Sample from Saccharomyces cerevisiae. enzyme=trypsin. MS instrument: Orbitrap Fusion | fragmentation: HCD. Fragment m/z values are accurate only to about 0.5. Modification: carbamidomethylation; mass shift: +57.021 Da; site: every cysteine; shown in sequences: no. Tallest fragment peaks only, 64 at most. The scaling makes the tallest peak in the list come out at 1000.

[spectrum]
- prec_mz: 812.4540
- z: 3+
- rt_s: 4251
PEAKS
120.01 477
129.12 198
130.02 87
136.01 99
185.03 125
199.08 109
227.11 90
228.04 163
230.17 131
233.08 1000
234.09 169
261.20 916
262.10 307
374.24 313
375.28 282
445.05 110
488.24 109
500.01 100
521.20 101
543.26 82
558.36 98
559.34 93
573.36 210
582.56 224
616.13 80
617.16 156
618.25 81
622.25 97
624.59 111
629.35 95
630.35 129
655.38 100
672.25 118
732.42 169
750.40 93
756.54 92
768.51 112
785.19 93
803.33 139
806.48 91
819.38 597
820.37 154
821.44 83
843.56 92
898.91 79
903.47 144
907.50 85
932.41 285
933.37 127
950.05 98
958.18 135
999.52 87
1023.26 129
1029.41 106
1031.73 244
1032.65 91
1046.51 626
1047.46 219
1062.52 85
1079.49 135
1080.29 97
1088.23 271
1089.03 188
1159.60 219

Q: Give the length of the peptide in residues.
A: Residues: 21.

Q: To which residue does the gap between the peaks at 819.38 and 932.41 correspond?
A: A residue mass of 113.08, that of leucine or isoleucine (L/I), matches the observed gap of 113.03.

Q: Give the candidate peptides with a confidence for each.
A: FLLFTKPTNTLLNLSDEIIDK
P(correct): 0.99

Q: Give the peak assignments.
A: 120.01 [immonium F] | 129.12 [y1-18] | 233.08 [a2] | 261.20 [b2] | 262.10 [y2] | 374.24 [b3] | 488.24 [y4] | 521.20 [b4] | 573.36 [b10-18^2] | 582.56 [b10^2] | 622.25 [b5] | 732.42 [y6 or b6-18] | 750.40 [b6] | 806.48 [prec-18^3] | 819.38 [y7] | 820.37 [y7 isotope] | 843.56 [y15^2 or b15-18^2] | 907.50 [y16^2] | 932.41 [y8] | 933.37 [y8 isotope] | 958.18 [y17^2] | 1031.73 [y18^2] | 1046.51 [y9] | 1047.46 [y9 isotope] | 1062.52 [b9] | 1088.23 [y19^2] | 1159.60 [y10]

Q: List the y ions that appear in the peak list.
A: y2, y4, y7, y8, y9, y10, y16, y17, y18 and y19.

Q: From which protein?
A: Nucleolar protein NET1 (NET1, P47035), residues 74 to 94.

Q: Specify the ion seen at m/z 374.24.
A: m/z 374.24 is identified as b3, representing the first 3 residues (FLL), charge 1+.